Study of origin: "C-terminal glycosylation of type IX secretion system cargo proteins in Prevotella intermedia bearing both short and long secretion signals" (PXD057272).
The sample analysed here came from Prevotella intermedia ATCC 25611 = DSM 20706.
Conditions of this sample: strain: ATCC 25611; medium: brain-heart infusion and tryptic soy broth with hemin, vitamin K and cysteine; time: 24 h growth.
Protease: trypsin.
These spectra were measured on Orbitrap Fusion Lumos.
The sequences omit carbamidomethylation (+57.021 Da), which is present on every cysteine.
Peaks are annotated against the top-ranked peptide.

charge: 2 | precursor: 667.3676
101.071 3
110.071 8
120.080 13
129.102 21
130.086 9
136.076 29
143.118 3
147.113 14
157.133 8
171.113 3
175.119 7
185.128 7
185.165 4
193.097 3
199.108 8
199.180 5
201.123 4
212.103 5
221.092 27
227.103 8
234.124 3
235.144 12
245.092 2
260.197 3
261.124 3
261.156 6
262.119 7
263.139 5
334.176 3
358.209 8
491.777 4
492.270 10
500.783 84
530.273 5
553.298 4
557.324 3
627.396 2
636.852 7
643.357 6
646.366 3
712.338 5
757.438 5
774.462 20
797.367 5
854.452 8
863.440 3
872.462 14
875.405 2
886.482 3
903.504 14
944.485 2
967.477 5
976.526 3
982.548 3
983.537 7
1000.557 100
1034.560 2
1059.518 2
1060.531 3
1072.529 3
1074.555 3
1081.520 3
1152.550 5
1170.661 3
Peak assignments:
120.080 → imm(F)
129.102 → y1-18
130.086 → y1-17
136.076 → imm(Y)
143.118 → internal GI-28
147.113 → y1
171.113 → internal GI
193.097 → a2
199.108 → internal PE-28
212.103 → internal PN
221.092 → b2
227.103 → internal PE
261.156 → y2
334.176 → b3
358.209 → y3
491.777 → y8-18^2+
492.270 → y8-17^2+
500.783 → y8^2+
530.273 → internal PEFR
557.324 → y9^2+
627.396 → y5
643.357 → internal PEFRL
757.438 → y6-17
774.462 → y6
863.440 → b7
886.482 → y7-17
903.504 → y7
976.526 → b8
982.548 → y8-18
983.537 → y8-17
1000.557 → y8
1170.661 → y10
Match: YGIPEFRLPNK
Chance of being right: 99%
PTMs: none; Elemental formula: C63H96N16O16; Calculated mass: 1332.7190 Da; Intensity explained: 73%; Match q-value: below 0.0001; Observed mass: 1332.721 Da; Order not shown by the fragments: none